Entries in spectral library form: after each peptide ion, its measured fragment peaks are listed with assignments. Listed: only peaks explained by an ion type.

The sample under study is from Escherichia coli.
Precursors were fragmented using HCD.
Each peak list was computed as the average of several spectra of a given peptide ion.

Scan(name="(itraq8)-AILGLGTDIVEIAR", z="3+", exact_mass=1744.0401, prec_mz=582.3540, mz=[102.056, 175.121, 305.212, 376.250, 488.290, 489.336, 587.359, 631.445, 659.443, 700.436, 973.536], intensity=[15, 39, 41, 57, 19, 42, 23, 15, 100, 22, 12], assignment=["imm. E", "y1", "tag ion", "b1", "y4", "b2", "y5", "a4", "b4", "y6", "y9"])
Probability correct: 99%

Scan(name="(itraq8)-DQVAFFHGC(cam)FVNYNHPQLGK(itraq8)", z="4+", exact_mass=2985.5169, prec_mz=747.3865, mz=[110.073, 136.077, 305.212, 339.206, 420.241, 423.773, 451.320, 508.342, 548.300, 621.427, 647.377, 683.834, 718.408, 749.483, 846.541, 865.480, 1012.547], intensity=[100, 17, 19, 7, 22, 7, 43, 14, 11, 15, 13, 7, 19, 16, 20, 14, 9], assignment=["imm. H", "imm. Y", "tag ion", "PQL internal", "b1", "y5(2+)", "y1", "y2", "b2", "y3", "b3", "b9(2+)", "b4", "y4", "y5", "b5", "b6"])
Probability correct: 99%

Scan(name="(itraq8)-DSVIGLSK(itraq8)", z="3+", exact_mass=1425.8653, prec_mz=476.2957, mz=[143.118, 171.113, 173.129, 201.125, 269.678, 305.210, 420.237, 451.316, 479.275, 489.259, 507.270, 520.339, 538.349, 578.344, 588.328, 606.339, 651.433, 708.455, 719.422, 776.445], intensity=[38, 16, 5, 6, 7, 21, 56, 74, 14, 37, 97, 4, 87, 41, 30, 100, 10, 35, 14, 43], assignment=["IG-CO internal", "IG internal", "LS-CO internal", "LS internal", "y2(2+)", "tag ion", "b1", "y1", "a2", "b2-H2O", "b2", "y2-H2O", "y2", "a3", "b3-H2O", "b3", "y3", "y4", "b4", "b5"])
Probability correct: 99%

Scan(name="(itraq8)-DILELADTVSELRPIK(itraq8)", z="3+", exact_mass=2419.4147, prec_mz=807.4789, mz=[102.056, 305.211, 420.239, 451.319, 465.826, 505.330, 533.326, 564.403, 646.412, 661.458, 673.922, 775.453, 823.495, 888.020, 888.528, 944.555, 1001.097, 1074.601, 1146.719, 1532.890], intensity=[17, 29, 100, 56, 12, 7, 27, 8, 16, 16, 16, 26, 9, 7, 15, 9, 7, 12, 10, 9], assignment=["imm. E", "tag ion", "b1", "y1", "y5(2+)", "a2", "b2", "y2", "b3", "y3", "y9(2+)", "b4", "y12(2+)", "y13(2+)", "b5", "y14(2+)", "y15(2+)", "b7", "y7", "y11"])
Probability correct: 99%

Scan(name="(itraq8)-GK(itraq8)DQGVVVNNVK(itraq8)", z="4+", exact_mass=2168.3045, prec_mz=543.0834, mz=[305.209, 362.231, 397.769, 451.316, 455.282, 519.311, 547.823, 550.384, 597.356, 646.890, 696.424, 753.443, 761.441, 778.473, 810.464], intensity=[21, 6, 5, 100, 26, 14, 74, 7, 75, 50, 13, 12, 6, 5, 6], assignment=["tag ion", "b1", "b2(2+)", "y1", "b3(2+)", "b4(2+)", "b5(2+)", "y2", "b6(2+)", "b7(2+)", "b8(2+)", "b9(2+)", "y4-NH3", "y4", "b10(2+)"])
Probability correct: 99%